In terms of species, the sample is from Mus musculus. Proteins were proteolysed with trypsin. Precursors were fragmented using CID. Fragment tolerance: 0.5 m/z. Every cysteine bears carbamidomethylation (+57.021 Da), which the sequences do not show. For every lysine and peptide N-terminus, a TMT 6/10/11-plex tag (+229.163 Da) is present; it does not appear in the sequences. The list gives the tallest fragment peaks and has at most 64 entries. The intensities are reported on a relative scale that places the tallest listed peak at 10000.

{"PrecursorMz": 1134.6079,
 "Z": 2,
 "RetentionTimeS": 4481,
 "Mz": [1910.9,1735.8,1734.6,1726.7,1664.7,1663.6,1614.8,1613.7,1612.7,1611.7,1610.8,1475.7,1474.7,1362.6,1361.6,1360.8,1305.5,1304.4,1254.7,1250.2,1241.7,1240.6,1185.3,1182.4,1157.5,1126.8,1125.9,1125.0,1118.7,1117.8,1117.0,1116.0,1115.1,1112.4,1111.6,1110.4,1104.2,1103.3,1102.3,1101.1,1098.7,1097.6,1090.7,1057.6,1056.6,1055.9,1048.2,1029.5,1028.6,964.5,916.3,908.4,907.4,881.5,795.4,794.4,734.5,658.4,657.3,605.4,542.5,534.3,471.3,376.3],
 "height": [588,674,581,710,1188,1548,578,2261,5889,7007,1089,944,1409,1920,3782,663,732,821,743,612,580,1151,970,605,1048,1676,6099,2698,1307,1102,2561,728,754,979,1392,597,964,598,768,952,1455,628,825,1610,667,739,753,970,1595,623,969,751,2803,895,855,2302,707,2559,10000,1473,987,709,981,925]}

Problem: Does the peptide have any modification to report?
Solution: No, nothing to report.

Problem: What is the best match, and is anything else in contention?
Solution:
#1 QLADHLGFEFFEASAK - 0.99

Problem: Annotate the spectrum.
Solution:
376.3,y1
534.3,y3
605.4,y4
734.5,y5
881.5,y6
1028.6,y7
1157.5,y8
1304.4,y9
1361.6,y10
1474.7,y11
1611.7,y12
1726.7,y13
1910.9,y15
471.3,b2
542.5,b3
657.3,b4
794.4,b5
907.4,b6
964.5,b7
1111.6,b8
1240.6,b9
1663.6,b12
1734.6,b13
1125.9,precursor-H2O^2+
658.4,b4 iso1
795.4,b5 iso1
908.4,b6 iso1
1029.5,y7 iso1
1112.4,b8 iso1
1241.7,b9 iso1
1305.5,y9 iso1
1362.6,y10 iso1
1475.7,y11 iso1
1612.7,y12 iso1
1664.7,b12 iso1
1735.8,b13 iso1

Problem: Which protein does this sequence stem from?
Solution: Ras-related protein Rab-3A (Rab3a, P63011), residues 152 to 167.

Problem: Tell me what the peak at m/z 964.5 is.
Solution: m/z 964.5 = b7; the first 7 residues (QLADHLG), charge 1+.

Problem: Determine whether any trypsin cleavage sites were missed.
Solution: None were missed.

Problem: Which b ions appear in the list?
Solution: b2, b3, b4, b5, b6, b7, b8, b9, b12 and b13.